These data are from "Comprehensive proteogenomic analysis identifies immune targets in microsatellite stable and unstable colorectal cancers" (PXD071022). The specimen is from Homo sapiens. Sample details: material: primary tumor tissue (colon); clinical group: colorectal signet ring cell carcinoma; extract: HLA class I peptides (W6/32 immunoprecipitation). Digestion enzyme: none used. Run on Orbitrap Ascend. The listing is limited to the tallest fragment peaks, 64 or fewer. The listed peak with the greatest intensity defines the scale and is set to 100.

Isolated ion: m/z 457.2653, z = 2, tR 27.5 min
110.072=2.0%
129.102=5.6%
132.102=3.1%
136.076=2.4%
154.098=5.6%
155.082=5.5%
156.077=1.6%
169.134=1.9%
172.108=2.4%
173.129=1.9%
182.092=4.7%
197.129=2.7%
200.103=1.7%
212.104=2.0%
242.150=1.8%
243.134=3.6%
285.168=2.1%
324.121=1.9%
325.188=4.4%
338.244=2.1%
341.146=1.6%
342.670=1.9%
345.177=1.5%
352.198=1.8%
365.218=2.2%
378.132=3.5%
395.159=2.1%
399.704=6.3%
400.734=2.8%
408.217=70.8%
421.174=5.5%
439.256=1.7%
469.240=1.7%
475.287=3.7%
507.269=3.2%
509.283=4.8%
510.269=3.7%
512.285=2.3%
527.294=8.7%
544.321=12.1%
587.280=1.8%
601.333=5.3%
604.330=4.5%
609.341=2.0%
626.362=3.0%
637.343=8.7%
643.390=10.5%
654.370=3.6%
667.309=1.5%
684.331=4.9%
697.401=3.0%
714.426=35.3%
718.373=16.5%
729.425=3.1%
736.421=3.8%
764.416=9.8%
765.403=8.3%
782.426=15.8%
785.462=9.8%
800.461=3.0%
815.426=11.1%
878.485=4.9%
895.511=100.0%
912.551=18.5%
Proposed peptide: QAAVRQQL (prob. 0.99)
Modifications: none | Chemical formula: C38H68N14O12 | Calculated mass: 912.5141 Da | Intensity explained: 31% | Backbone bonds with an ion: 6 of 7 | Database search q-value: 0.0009 | Protein match: Zinc finger protein 574 (ZNF574, Q6ZN55) | Precursor neutral mass: 912.516 Da | Stretches of unproven order: R5-Q6
Fragment ions:
| m/z | ion |
|---|---|
| 132.102 | y1 +L |
| 544.321 | y4 +RQQ |
| 643.390 | y5 +V |
| 714.426 | y6 +A |
| 785.462 | y7 +A |
| 200.103 | b2 +QA |
| 654.370 | b6 |
| 782.426 | b7 +Q |
| 242.150 | y2-18 |
| 243.134 | y2-17 |
| 527.294 | y4-17 |
| 626.362 | y5-17 |
| 697.401 | y6-17 |
| 182.092 | b2-18 |
| 352.198 | b4-18 |
| 509.283 | b5-17 |
| 637.343 | b6-17 |
| 764.416 | b7-18 |
| 765.403 | b7-17 |
| 172.108 | a2 |